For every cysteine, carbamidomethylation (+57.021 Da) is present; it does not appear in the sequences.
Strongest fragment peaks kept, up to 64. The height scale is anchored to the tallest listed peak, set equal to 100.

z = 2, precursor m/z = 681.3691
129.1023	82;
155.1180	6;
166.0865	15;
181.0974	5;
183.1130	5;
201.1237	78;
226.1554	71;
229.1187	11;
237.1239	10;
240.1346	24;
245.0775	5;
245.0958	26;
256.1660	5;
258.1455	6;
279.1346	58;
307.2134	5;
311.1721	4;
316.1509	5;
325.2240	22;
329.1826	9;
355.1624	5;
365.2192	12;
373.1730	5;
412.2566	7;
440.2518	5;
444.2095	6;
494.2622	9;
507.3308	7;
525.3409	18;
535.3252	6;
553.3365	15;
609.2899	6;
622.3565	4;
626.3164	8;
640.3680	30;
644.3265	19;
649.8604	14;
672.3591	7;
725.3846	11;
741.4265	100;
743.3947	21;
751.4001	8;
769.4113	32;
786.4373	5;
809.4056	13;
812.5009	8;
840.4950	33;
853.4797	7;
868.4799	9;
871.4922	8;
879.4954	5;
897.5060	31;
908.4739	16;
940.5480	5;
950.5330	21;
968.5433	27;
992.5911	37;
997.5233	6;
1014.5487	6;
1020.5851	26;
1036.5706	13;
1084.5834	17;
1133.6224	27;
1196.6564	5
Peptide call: DLPKVSIDEKAF [99%]
PTMs: none | Theoretical neutral mass: 1360.7238 Da | Mass error: -0.1 ppm | Matched intensity: 33% | Bonds covered: 10 of 11 | Protein's organism: Caenorhabditis elegans | Order taken from the database: D1-L2
Matched peaks: 166.0865 y1, 201.1237 a2, 229.1187 b2, 237.1239 y2, 311.1721 int(EKA-H2O), 316.1509 int(SID), 325.2240 int(PKV), 329.1826 int(EKA), 355.1624 int(DEK-H2O), 365.2192 y3, 373.1730 int(DEK), 412.2566 int(PKVS), 444.2095 int(DEKA), 494.2622 y4, 525.3409 a5, 535.3252 b5-H2O, 553.3365 b5, 609.2899 y5, 622.3565 b6-H2O, 640.3680 b6, 672.3591 prec-H2O++, 809.4056 y7, 868.4799 b8, 908.4739 y8, 997.5233 b9, 1036.5706 y9, 1133.6224 y10, 1196.6564 b11

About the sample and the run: The sample analysed here came from Caenorhabditis elegans. Sample details: strain: syp-4::ha(ie29); gfp::cosa-1(meIs8); genotype: HA-tagged SYP-4, GFP-tagged COSA-1; material: meiotic nuclei from germline; time: young adult (48 hours after L1); medium: peptone-enriched nematode growth medium with E. coli OP50; treatment: bait: anti-HA antibody (SYP-4::HA); extract: anti-HA immunoprecipitation, in-gel digestion. The peptides result from digestion with chymotrypsin.